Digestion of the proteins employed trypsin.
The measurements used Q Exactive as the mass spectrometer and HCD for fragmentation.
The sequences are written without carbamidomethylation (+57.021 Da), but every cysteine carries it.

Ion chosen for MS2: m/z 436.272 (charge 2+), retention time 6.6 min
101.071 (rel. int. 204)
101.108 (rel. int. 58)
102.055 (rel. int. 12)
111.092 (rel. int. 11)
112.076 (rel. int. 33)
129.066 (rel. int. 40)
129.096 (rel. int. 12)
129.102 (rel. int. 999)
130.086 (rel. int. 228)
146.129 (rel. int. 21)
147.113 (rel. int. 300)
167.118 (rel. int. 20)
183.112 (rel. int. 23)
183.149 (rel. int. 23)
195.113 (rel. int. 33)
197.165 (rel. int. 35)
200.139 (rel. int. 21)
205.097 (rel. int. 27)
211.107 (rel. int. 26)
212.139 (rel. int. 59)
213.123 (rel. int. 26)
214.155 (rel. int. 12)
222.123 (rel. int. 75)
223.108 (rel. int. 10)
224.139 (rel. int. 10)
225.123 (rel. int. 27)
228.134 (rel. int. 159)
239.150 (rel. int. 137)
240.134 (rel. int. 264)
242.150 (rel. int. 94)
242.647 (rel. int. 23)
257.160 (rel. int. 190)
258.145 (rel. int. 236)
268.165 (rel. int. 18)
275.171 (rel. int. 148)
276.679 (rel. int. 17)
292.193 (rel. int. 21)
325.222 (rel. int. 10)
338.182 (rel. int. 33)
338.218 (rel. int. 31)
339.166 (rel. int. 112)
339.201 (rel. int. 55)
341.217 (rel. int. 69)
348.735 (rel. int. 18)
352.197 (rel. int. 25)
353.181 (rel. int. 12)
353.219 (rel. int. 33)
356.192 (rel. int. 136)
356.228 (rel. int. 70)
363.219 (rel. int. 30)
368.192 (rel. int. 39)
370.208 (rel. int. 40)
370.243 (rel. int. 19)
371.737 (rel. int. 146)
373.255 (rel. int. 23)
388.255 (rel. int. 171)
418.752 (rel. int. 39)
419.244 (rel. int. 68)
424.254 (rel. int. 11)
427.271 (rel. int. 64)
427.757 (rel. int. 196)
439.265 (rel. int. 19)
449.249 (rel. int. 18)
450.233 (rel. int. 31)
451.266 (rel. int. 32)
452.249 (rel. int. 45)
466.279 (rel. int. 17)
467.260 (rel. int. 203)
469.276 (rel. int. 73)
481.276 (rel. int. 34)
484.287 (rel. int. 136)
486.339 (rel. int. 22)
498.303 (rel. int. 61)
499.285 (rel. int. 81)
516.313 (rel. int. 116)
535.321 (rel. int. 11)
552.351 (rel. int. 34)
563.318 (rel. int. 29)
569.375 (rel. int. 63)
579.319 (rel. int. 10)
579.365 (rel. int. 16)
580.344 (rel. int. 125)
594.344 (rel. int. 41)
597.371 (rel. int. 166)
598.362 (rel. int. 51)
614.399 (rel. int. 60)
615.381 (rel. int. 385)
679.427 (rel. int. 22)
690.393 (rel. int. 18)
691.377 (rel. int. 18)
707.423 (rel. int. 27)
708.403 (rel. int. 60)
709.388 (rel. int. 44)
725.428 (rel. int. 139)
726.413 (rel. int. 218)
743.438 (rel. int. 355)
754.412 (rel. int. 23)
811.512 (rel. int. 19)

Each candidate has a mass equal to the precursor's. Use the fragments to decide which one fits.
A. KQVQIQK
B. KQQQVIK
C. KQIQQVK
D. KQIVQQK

A, sequence KQVQIQK. Matched b and y ions: 13 for A, 6 for B, 8 for C and 9 for D.

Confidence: confident, 99%
Peak identities:
Imm-Q	101.071
a1+	101.108
y1-H2O+	129.102
y1-NH3+	130.086
y1+	147.113
internal QV-CO	200.139
internal QI-CO	214.155
internal QV	228.134
b2-H2O+	239.150
b2-NH3+	240.134
internal QI	242.150
b4++	242.647
b2+	257.160
y2-NH3+	258.145
y2+	275.171
b3-H2O+	338.218
b3-NH3+	339.201
internal VQI	341.217
internal QVQ	356.192
b3+	356.228
b6++	363.219
internal QIQ	370.208
y3-H2O+	370.243
y3+	388.255
precursor-NH3++	427.757
b4-H2O+	466.279
b4-NH3+	467.260
internal QVQI	469.276
b4+	484.287
y4-H2O+	498.303
y4-NH3+	499.285
y4+	516.313
a5+	569.375
b5-H2O+	579.365
b5-NH3+	580.344
b5+	597.371
y5+	615.381
b6-H2O+	707.423
b6-NH3+	708.403
b6+	725.428
y6-NH3+	726.413
y6+	743.438